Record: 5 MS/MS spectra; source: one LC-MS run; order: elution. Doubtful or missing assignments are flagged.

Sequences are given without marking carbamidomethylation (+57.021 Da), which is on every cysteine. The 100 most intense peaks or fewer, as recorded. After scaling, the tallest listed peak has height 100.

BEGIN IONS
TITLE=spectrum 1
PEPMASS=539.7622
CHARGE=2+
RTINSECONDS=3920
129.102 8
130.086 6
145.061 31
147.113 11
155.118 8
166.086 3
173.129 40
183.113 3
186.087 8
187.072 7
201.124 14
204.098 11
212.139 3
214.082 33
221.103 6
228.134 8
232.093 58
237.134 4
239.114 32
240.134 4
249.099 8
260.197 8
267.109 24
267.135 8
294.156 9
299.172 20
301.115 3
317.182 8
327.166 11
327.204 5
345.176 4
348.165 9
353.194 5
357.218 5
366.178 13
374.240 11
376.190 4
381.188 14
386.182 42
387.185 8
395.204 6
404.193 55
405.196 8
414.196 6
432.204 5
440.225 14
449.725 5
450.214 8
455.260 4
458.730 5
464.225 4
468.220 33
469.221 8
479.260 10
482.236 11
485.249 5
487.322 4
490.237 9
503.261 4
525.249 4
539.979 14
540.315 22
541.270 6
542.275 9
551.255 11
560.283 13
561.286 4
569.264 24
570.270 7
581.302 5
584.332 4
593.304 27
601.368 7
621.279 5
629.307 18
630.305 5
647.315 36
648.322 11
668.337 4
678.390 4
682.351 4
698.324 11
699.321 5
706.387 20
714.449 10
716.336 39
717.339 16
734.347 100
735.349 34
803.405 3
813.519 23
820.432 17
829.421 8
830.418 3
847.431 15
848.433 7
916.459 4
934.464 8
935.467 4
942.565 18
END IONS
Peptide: unknown

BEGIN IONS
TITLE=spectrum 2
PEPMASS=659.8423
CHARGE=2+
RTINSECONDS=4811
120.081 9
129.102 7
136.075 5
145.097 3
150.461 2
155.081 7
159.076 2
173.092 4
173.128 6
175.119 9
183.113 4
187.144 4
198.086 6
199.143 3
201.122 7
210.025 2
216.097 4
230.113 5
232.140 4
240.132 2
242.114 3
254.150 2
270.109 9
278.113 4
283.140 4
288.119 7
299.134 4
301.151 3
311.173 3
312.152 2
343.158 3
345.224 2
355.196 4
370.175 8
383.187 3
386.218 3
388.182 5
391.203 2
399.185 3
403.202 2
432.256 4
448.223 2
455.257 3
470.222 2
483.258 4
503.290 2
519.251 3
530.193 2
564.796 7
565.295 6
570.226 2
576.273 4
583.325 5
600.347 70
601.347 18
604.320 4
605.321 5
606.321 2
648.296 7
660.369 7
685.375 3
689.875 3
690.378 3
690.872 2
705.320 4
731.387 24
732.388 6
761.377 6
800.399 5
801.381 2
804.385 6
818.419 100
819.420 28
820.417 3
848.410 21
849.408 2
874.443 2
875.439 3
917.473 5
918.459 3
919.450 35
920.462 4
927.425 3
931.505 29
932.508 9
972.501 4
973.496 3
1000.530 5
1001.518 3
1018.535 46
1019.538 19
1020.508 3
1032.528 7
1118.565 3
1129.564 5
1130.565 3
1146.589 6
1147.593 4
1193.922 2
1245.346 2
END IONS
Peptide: ATQSLSMPASLGR
Probability correct: 0.99
Modified residues: none; Calculated monoisotopic mass: 1317.6711 Da; Intensity explained: 65%; Bonds covered: 11 of 12
Fragment assignments: 175.12 y1, 232.14 y2, 345.22 y3, 432.26 y4, 503.29 y5, 600.35 y6, 731.39 y7, 818.42 y8, 931.51 y9, 1018.54 y10, 1146.59 y11, 173.09 b2, 301.15 b3, 388.18 b4, 583.33 y6-NH3, 1000.53 y10-H2O, 1001.52 y10-NH3, 1129.56 y11-NH3, 564.80 y11-H2O++, 155.08 b2-H2O, 283.14 b3-H2O, 370.18 b4-H2O, 483.26 b5-H2O, 145.10 a2, 159.08 AS internal, 173.13 SL-CO internal, 183.11 SL-H2O internal, 198.09 QS-H2O internal, 201.12 SL internal, 216.10 QS internal, 230.11 TQ internal, 565.30 y11-H2O++ M+1, 601.35 y6 M+1, 732.39 y7 M+1, 819.42 y8 M+1, 820.42 y8 M+2, 932.51 y9 M+1, 1019.54 y10 M+1, 1130.57 y11-NH3 M+1, 1147.59 y11 M+1

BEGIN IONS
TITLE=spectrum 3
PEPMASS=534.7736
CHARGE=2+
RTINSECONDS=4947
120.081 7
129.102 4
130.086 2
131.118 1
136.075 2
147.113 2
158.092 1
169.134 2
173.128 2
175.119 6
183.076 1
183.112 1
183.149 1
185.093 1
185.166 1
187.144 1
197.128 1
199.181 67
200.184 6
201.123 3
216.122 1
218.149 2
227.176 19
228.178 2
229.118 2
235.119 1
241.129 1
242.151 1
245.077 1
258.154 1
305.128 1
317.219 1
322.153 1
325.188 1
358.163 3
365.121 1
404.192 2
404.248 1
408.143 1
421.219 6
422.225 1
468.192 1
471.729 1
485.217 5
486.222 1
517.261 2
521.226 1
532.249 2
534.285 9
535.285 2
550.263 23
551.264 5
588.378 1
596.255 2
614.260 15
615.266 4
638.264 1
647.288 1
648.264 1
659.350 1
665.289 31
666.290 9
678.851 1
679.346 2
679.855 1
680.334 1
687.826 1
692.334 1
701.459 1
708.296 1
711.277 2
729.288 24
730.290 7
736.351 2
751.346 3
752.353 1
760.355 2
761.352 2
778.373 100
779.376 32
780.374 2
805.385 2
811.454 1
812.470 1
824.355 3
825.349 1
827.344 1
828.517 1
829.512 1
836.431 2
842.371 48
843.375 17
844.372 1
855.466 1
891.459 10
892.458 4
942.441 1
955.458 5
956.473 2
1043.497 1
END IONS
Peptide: LILDEYM[Oxidation]R
Probability correct: 0.99
Modified residues: oxidation on M7; Calculated monoisotopic mass: 1067.5321 Da; Intensity explained: 84%; Bonds covered: 7 of 7
Fragment assignments: 175.12 y1, 322.15 y2, 485.22 y3, 614.26 y4, 729.29 y5, 842.37 y6, 955.46 y7, 227.18 b2, 158.09 y1-NH3, 258.15 y2-CH4SO, 305.13 y2-NH3, 421.22 y3-CH4SO, 468.19 y3-NH3, 550.26 y4-CH4SO, 596.26 y4-H2O, 665.29 y5-CH4SO, 711.28 y5-H2O, 778.37 y6-CH4SO, 824.36 y6-H2O, 891.46 y7-CH4SO, 199.18 a2, 201.12 LD-CO internal, 229.12 LD internal, 245.08 DE internal, 358.16 LDE internal, 408.14 DEY internal, 521.23 LDEY internal, 136.08 immonium Y, 200.18 a2 M+1, 228.18 b2 M+1, 422.23 y3-CH4SO M+1, 486.22 y3 M+1, 551.26 y4-CH4SO M+1, 615.27 y4 M+1, 666.29 y5-CH4SO M+1, 730.29 y5 M+1, 779.38 y6-CH4SO M+1, 780.37 y6-CH4SO M+2, 843.38 y6 M+1, 844.37 y6 M+2, 892.46 y7-CH4SO M+1

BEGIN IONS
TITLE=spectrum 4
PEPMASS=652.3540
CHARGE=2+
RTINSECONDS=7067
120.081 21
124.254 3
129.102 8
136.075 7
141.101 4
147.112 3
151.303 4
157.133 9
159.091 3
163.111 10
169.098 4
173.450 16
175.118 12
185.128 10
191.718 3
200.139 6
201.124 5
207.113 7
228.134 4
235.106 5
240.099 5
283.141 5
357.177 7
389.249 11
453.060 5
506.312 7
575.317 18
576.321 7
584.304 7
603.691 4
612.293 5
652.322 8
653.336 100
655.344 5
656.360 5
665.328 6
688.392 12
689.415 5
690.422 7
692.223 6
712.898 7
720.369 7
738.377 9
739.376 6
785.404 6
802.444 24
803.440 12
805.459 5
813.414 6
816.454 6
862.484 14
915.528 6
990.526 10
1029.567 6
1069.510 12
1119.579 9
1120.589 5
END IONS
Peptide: ALEQGDALALFR
Probability correct: 0.99
Modified residues: none; Calculated monoisotopic mass: 1302.6932 Da; Intensity explained: 22%; Bonds covered: 7 of 11
Fragment assignments: 175.12 y1, 506.31 y4, 690.42 y6, 805.46 y7, 862.48 y8, 990.53 y9, 1119.58 y10, 185.13 b2, 157.13 a2, 357.18 GDAL internal, 120.08 immonium F, 1120.59 y10 M+1

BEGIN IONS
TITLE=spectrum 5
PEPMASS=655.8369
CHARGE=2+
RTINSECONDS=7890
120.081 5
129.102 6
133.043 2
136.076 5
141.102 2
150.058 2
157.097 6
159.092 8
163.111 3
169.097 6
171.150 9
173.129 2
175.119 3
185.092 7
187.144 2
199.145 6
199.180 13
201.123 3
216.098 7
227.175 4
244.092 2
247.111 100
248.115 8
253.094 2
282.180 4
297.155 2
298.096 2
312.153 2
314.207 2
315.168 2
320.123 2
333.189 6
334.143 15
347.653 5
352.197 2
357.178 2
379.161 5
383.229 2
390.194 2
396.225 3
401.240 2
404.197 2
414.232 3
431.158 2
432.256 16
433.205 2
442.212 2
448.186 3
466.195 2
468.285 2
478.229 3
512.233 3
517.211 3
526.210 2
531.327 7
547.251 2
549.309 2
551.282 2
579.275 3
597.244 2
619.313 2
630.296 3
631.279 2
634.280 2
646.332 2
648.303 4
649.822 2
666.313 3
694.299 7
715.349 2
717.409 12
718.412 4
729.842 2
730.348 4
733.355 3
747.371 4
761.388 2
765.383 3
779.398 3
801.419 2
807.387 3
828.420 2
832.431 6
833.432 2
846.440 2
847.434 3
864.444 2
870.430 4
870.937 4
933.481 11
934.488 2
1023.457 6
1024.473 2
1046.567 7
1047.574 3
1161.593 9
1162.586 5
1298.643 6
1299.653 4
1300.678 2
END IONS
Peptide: VVSQYSSLLSPM
Probability correct: 0.99
Modified residues: none; Calculated monoisotopic mass: 1309.6588 Da; Intensity explained: 39%; Bonds covered: 6 of 11
Fragment assignments: 150.06 y1, 247.11 y2, 334.14 y3, 199.15 b2, 414.23 b4, 864.44 b8, 396.23 b4-H2O, 733.36 b7-H2O, 846.44 b8-H2O, 1046.57 b10-H2O, 171.15 a2, 297.16 VSQ-H2O internal, 314.21 SLL internal, 315.17 VSQ internal, 379.16 SQY internal, 401.24 SSLL internal, 466.20 SQYS internal, 478.23 VSQY internal, 136.08 immonium Y, 248.12 y2 M+1, 1047.57 b10-H2O M+1

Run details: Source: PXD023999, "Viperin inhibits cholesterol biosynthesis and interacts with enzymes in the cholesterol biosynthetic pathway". The sample under study is from Homo sapiens. The study asks how the antiviral protein viperin affects cholesterol biosynthesis and which proteins it binds. FLAG-tagged viperin or empty vector was expressed in HEK293T cells, and anti-FLAG immunoprecipitates were analysed by label-free proteomics in triplicate to define the viperin interactome. The sample: strain: HEK293T; material: cells; genotype: 3x-FLAG-viperin overexpression; treatment: anti-FLAG pull-down; extract: anti-FLAG immunoprecipitation. Digestion: trypsin. Fragment spectra were generated by HCD and measured on Orbitrap Fusion.